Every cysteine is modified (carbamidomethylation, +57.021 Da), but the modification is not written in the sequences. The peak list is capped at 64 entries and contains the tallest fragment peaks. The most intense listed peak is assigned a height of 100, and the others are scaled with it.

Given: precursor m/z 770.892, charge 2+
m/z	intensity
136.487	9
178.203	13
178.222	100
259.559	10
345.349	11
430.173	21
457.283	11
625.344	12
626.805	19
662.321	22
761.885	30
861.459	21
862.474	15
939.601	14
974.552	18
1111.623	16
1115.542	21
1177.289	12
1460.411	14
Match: EYHHLHQAVHAAK
Assignment confidence: 0.99
Next best: n/a
Molecular formula: C69H101N23O18
Calculated monoisotopic mass: 1539.7695 Da
Share of listed intensity explained: 43%
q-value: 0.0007
Precursor neutral mass: 1539.769 Da
Order taken from the database: E1-H3, H6-V9, A12-K13
Fragment ions:
ion	m/z
b3	430.173
b10++	626.805
b11++	662.321
p-H2O++	761.885
y8	861.459
y9	974.552
y10	1111.623
b9	1115.542

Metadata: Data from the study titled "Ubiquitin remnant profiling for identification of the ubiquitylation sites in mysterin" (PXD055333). The biological source of the sample is Homo sapiens. Experimental condition: strain: HEK293T; material: cells; genotype: mysterin RZ finger mutant (H4509A) overexpression; extract: K-ε-GG ubiquitin remnant peptide enrichment. Cleaved with trypsin. The instrument in this experiment was Orbitrap Fusion Lumos; ions were fragmented by HCD.